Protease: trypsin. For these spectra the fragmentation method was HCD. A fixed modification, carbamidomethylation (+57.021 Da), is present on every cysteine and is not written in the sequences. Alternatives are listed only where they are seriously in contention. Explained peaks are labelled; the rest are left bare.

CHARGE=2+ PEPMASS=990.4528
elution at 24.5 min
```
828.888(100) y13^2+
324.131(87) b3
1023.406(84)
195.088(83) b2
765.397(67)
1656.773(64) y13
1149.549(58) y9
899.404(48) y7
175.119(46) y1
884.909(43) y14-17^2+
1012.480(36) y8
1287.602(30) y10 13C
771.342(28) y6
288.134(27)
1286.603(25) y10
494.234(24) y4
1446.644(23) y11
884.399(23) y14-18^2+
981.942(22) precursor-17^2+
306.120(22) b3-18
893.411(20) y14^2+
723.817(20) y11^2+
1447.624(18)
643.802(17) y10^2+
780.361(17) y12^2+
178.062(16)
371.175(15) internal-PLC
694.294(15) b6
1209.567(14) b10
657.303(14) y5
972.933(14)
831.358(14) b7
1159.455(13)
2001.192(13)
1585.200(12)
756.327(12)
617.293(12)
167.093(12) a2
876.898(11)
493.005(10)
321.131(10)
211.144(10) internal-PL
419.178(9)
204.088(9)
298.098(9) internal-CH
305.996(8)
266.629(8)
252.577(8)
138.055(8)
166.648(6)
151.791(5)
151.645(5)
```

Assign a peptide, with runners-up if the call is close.
GHEPLCHHIQNYGFDR 99%

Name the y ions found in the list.
y1, y4, y5, y6, y7, y8, y9, y10, y11, y12, y13 and y14.

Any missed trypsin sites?
No.

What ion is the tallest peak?
m/z 828.888 is assigned as y13^2+, that is, the last 13 residues (PLCHHIQNYGFDR), charge 2+.

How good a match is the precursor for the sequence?
The computed m/z is 990.4501; the error is therefore +2.7 ppm.